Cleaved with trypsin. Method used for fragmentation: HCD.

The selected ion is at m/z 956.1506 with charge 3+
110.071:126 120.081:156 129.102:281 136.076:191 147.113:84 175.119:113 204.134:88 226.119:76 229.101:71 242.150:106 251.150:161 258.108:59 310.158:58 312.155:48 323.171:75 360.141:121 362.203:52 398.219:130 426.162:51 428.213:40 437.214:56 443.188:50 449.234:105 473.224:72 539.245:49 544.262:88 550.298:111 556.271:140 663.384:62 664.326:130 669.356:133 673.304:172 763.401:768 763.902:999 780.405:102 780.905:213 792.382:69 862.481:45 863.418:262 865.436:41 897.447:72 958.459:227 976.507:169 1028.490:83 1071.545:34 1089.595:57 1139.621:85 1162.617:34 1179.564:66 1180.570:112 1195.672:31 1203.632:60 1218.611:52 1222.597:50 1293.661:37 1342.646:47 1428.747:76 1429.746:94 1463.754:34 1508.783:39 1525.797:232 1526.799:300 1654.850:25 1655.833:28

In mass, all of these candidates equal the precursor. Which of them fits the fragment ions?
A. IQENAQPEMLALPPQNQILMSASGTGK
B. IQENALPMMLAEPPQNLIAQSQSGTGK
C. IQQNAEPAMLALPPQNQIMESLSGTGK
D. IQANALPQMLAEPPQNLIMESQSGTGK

B fits best. Matching the b and y ions to the spectrum gives 6 for A, 19 for B, 5 for C and 6 for D.

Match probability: 0.99
Identified fragments:
y1	147.113
y2	204.134
y4	362.203
y5	449.234
y7	664.326
y8	792.382
y9	863.418
y10	976.507
y11	1089.595
y12	1203.632
y14	1428.747
y15	1525.797
y15++	763.401
y16	1654.850
b2	242.150
b5	556.271
b6	669.356
b8	897.447
b9	1028.490
y1-H2O	129.102
y15-NH3	1508.783
b5-NH3	539.245
PPQ internal	323.171
PMM internal	360.141
ENAL internal	428.213
PPQN internal	437.214
QENA internal	443.188
LPMM internal	473.224
PMMLA internal	544.262
PPQNL internal	550.298
PPQNLI internal	663.384
PMMLAE internal	673.304
y15++ isotope	763.902
y14 isotope	1429.746
y15 isotope	1526.799